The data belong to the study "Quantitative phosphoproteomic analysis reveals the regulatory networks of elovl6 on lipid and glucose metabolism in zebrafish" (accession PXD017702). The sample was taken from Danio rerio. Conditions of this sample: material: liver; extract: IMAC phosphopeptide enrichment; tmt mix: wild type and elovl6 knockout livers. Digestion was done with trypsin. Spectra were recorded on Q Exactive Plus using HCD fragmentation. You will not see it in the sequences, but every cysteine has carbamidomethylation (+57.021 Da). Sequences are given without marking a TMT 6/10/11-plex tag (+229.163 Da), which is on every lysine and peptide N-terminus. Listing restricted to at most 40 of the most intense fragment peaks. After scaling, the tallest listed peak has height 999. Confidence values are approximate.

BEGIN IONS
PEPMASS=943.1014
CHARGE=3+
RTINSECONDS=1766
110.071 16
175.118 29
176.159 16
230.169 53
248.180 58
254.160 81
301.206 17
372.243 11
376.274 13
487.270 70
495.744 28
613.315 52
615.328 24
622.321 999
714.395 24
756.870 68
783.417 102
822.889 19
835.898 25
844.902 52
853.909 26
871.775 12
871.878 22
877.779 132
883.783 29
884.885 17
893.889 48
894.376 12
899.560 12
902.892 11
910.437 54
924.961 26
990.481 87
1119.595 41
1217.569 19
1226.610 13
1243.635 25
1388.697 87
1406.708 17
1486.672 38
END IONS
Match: AADQVS(+79.97)PLGS(+79.97)PGDPRPPVSSSSSSR, fairly high
Modifications: phosphorylation on S6 and phosphorylation on S10
Precursor mass error: +1.2 ppm
Share of listed intensity explained: 73%
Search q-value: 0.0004
Protein: TOM1-like protein 2 (tom1l2a, E7FC90)
Protein's organism: Danio rerio
Neutral mass: 2826.282 Da
Peak identities:
y12++ 622.32
b6-H3PO4 783.42
y10 990.48
int(PR) 254.16
b3 487.27
y15++ 756.87
precursor-H3PO4+++ 910.44
intact tag 230.17
y12-H2O++ 613.32
b13-H3PO4 1486.67
y1 175.12
y10++ 495.74
y19-H3PO4++ 924.96
y12 1243.64
b5 714.40
b4 615.33
b10-H3PO4 1217.57
b1 301.21
y12-NH3 1226.61
b2 372.24